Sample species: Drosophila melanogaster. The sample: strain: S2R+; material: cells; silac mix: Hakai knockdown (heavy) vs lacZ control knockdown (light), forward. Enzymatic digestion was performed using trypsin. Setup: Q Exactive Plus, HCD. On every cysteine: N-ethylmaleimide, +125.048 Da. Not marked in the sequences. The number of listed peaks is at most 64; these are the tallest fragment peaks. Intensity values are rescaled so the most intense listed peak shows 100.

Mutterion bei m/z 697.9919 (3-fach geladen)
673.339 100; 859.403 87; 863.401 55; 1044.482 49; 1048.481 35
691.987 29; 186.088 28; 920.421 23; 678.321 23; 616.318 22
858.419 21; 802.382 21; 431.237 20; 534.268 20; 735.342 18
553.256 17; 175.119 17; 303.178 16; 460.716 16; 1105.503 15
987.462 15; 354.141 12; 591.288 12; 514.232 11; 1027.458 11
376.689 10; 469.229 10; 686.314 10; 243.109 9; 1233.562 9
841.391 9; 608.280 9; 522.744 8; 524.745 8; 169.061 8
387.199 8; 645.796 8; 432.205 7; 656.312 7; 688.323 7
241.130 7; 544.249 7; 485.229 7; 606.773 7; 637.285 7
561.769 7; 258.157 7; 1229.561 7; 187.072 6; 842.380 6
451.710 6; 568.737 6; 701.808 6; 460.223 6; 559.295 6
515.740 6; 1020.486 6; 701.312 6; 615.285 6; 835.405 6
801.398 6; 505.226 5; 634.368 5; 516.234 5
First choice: TREFGSGQGQGQGQ[Deamidated]GGQQQR
Match probability: 98%
PTMs: deamidation on Q14
Molecular formula: C82H130N32O33
Calculated mass: 2090.9478 Da
Bonds covered: 18 of 19
Species: Drosophila melanogaster
Measured neutral mass: 2090.954 Da
Residues whose order the peaks leave open: T1-R2
Identified fragments:
mz,ion
175.12,y1
186.09,int. GQ
187.07,int. GQ[Deamidated]
241.13,b2-NH3
243.11,int. GQG
258.16,b2
303.18,y2
387.20,b3
431.24,y3
432.21,b8(2+)
451.71,b9-H2O(2+)
460.72,b9(2+)
514.23,y10-NH3(2+)
515.74,b10-H2O(2+)
516.23,b10-NH3(2+)
522.74,y10(2+)
524.75,b10(2+)
534.27,b4
544.25,b11-H2O(2+)
553.26,b11(2+)
559.30,y4
591.29,b5
606.77,y12-NH3(2+)
608.28,b12-H2O(2+)
615.29,y12(2+)
616.32,y5
637.29,b13-NH3(2+)
645.80,b13(2+)
656.31,y6-NH3
673.34,y6
678.32,b6
691.99,p-H2O(3+)
701.31,b14-H2O(2+)
701.81,b14-NH3(2+)
735.34,b7
802.38,y7
835.41,a8
842.38,y8-NH3
859.40,y8
863.40,b8
920.42,b9
987.46,y9
1020.49,a10
1027.46,y10-NH3
1044.48,y10
1048.48,b10
1105.50,b11
1229.56,y12
1233.56,b12